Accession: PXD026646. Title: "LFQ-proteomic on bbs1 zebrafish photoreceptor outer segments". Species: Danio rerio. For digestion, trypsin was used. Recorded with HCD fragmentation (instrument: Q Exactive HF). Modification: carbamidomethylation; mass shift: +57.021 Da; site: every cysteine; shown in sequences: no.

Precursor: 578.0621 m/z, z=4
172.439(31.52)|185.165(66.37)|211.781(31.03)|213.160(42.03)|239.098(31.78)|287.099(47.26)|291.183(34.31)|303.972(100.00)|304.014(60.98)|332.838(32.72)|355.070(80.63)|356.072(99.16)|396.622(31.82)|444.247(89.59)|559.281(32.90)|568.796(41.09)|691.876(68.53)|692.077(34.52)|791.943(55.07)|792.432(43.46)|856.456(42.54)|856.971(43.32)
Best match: VLDGNVESITTLIHHHVPEAK 90%
Mods: none | Elemental formula: C102H165N29O32 | Precursor error: +0.8 ppm | Bonds covered: 5 of 20 | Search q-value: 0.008 | Source protein: P-type phospholipid transporter (abca4b, F1R045) | Residues: 1252-1272 | Organism: Danio rerio | Precursor neutral mass: 2308.219 Da | Order taken from the database: V1-L2, D3-V6, S8-I9, T10-V17, P18-K21
Annotation: [(185.165, "a2"), (213.160, "b2"), (287.099, "internal DGN"), (444.247, "y4"), (691.876, "y12++"), (791.943, "y14++"), (856.456, "y15++")]